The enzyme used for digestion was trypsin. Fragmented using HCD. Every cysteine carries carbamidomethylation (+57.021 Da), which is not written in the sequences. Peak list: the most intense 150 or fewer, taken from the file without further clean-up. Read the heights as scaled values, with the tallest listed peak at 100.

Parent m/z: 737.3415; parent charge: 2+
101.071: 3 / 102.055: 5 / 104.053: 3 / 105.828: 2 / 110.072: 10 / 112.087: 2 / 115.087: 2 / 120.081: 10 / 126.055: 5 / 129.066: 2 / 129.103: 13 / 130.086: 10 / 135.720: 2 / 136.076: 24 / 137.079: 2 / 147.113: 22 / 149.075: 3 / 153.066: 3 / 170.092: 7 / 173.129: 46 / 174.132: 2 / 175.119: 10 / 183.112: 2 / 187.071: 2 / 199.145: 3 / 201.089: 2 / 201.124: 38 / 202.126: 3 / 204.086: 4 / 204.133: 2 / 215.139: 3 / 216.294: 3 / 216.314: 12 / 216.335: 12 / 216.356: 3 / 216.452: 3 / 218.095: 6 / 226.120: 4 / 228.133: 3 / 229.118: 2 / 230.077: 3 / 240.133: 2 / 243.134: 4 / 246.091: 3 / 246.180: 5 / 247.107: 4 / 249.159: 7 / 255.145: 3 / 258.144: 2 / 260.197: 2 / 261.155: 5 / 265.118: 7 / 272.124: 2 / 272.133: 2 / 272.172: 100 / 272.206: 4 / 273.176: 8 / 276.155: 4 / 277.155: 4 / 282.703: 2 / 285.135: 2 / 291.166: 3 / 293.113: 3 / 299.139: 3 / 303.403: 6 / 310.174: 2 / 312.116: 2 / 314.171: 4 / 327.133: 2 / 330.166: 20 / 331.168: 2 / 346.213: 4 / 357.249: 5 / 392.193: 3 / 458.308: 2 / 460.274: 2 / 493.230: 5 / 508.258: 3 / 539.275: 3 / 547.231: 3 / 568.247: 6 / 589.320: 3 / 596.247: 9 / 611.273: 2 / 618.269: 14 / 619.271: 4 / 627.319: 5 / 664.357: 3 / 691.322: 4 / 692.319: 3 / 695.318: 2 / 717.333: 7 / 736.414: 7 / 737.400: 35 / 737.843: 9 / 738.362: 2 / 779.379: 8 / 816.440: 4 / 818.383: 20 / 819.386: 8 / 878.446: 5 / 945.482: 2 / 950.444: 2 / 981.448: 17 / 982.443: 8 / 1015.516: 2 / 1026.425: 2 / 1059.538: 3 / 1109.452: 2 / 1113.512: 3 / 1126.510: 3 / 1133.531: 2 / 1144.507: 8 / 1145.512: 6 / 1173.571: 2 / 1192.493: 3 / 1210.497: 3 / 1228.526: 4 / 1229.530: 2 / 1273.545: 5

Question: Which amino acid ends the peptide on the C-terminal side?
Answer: R (arginine).

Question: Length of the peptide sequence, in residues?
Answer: 12 amino acid residues.

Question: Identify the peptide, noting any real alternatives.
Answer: SLEYYTVACDPR
Probability: 0.99

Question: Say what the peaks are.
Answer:
102.055: imm. E
112.087: imm. R-NH3
136.076: imm. Y
137.079: imm. Y iso1
173.129: a2
174.132: a2 iso1
175.119: y1
183.112: b2-H2O
201.124: b2
202.126: b2 iso1
215.139: int(LE-CO)
243.134: int(LE)
247.107: int(YT-H2O)
255.145: y2-NH3
265.118: int(YT)
272.172: y2
273.176: y2 iso1
293.113: int(EY)
299.139: int(YY-CO)
327.133: int(YY)
330.166: b3
331.168: b3 iso1
493.230: b4
547.231: y4
618.269: y5
619.271: y5 iso1
717.333: y6
818.383: y7
819.386: y7 iso1
981.448: y8
982.443: y8 iso1
1126.510: y9-H2O
1144.507: y9
1145.512: y9 iso1
1273.545: y10

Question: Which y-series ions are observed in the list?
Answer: y1, y2, y4, y5, y6, y7, y8, y9 and y10.

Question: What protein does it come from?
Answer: Eosinophil cationic protein 1 (Ear1, P97426, Mus musculus), residues 125 to 136; it is shared, with other genes numbering 3.